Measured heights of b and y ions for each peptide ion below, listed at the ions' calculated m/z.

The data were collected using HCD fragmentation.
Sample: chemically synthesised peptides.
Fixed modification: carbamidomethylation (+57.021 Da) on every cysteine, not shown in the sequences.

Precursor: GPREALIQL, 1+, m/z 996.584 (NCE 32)
260.160 24 y2
311.183 59 b3
440.225 41 b4
511.262 24 b5
624.346 65 b6
737.430 88 b7
842.509 41 y7
865.489 100 b8

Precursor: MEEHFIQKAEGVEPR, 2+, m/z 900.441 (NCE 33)
175.119 9 y1
261.090 9 b2
272.172 100 y2
401.214 6 y3
527.192 50 b4
557.304 38 y5
637.349 9 y11^2
674.260 71 b5
686.347 21 y6
705.878 56 y12^2
757.384 44 y7
770.399 21 y13^2
787.344 35 b6
834.921 9 y14^2
885.479 53 y8
915.403 18 b7
1013.537 85 y9
1043.498 6 b8
1126.621 100 y10
1243.578 9 b10
1273.690 62 y11
1410.749 12 y12
1528.710 15 b13

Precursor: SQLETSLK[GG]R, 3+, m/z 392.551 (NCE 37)
175.119 99 y1
216.098 100 b2
329.182 21 b3
417.257 63 y2
530.341 42 y3
617.373 71 y4
718.421 89 y5
847.463 39 y6

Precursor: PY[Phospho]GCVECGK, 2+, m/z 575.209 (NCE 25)
147.113 27 y1
204.134 61 y2
341.090 82 b2
364.165 100 y3
398.111 18 b3
493.208 44 y4
558.142 33 b4
592.276 19 y5
657.210 45 b5
752.307 10 y6
786.253 82 b6
809.328 98 y7
946.283 31 b7
1003.305 18 b8
1052.358 54 y8

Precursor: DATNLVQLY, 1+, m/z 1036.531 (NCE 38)
182.081 28 y1
187.071 47 b2
288.119 33 b3
295.165 6 y2
402.162 49 b4
515.246 100 b5
614.314 7 b6

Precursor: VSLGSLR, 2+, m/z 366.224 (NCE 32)
175.119 32 y1
187.108 17 b2
288.203 3 y2
375.235 5 y3
432.257 65 y4
545.341 61 y5
632.373 100 y6

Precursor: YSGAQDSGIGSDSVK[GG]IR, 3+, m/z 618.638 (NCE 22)
175.119 12 y1
251.103 36 b2
288.203 16 y2
308.124 4 b3
315.208 4 y4^2
358.724 7 y5^2
379.161 9 b4
416.238 6 y6^2
459.754 6 y7^2
488.265 35 y8^2
507.220 11 b5
530.341 45 y3
544.807 3 y9^2
573.317 6 y10^2
616.833 10 y11^2
622.247 6 b6
629.409 16 y4
674.347 18 y12^2
709.279 5 b7
716.441 22 y5
738.376 34 y13^2
766.300 24 b8
773.895 14 y14^2
783.855 5 b15^2
802.405 100 y15^2
831.468 20 y6
845.921 64 y16^2
879.384 19 b9
918.500 12 y7
936.406 9 b10
975.522 56 y8
1088.606 3 y9
1138.465 6 b12
1145.627 7 y10
1225.497 4 b13
1232.659 4 y11
1347.686 3 y12

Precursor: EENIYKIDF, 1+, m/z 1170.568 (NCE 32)
259.092 18 b2
281.113 2 y2
373.135 100 b3
394.197 3 y3
486.219 45 b4
522.292 34 y4
649.283 15 b5
685.356 17 y5
777.378 4 b6
890.462 39 b7
1005.489 15 b8

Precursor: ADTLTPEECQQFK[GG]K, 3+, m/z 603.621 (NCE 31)
147.113 11 y1
187.071 18 b2
288.119 21 b3
389.251 13 y2
401.203 3 b4
476.737 2 y6^2
502.251 5 b5
536.319 16 y3
605.780 3 y8^2
654.306 100 y9^2
664.378 10 y4
704.830 50 y10^2
761.372 2 y11^2
792.436 7 y5
811.896 2 y12^2
952.467 11 y6
1081.510 12 y7
1210.552 7 y8
1307.605 12 y9

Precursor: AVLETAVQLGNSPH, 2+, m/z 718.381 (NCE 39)
156.077 55 y1
171.113 68 b2
253.130 100 y2
284.197 19 b3
340.162 18 y3
413.239 3 b4
454.204 8 y4
511.226 28 y5
514.287 4 b5
585.324 3 b6
624.310 18 y6
752.369 5 y7
851.437 7 y8
922.474 4 y9
1023.522 4 y10
1152.564 1 y11

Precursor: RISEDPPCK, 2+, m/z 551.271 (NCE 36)
147.113 3 y1
307.143 6 y2
349.677 2 b6^2
404.196 15 y3
486.267 6 b4
501.249 59 y4
601.294 100 b5
698.347 11 b6
955.430 2 b8

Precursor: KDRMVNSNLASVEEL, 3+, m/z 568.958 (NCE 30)
132.102 100 y1
261.145 11 y2
390.187 3 y3
473.232 8 b8^2
489.255 1 y4
529.774 17 b9^2
531.271 3 b4
565.293 29 b10^2
608.809 46 b11^2
630.339 5 b5
658.343 27 b12^2
722.864 45 b13^2
731.372 3 y13^2
744.382 2 b6
787.386 83 b14^2
788.885 2 y14^2
831.414 1 b7
945.457 4 b8
1058.541 4 b9
1129.578 6 b10

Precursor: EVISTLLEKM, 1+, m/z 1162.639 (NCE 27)
278.153 21 y2
342.202 17 b3
407.196 17 y3
520.280 49 y4
530.282 42 b5
633.364 23 y5
643.366 100 b6
734.412 28 y6
756.450 59 b7
821.444 35 y7
885.493 56 b8
934.528 19 y8
1013.588 11 b9

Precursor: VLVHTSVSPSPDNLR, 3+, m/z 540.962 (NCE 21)
213.160 4 b2
307.666 40 y5^2
351.182 2 y6^2
368.721 2 b7^2
399.709 100 y7^2
402.246 2 y3
412.237 14 b8^2
443.225 26 y8^2
449.287 2 b4
460.764 11 b9^2
504.280 19 b10^2
517.273 3 y4
550.335 2 b5
614.326 68 y5
637.367 4 b6
701.358 12 y6
704.863 6 y13^2
736.435 15 b7
798.410 28 y7
823.467 44 b8
885.442 3 y8
1007.552 9 b10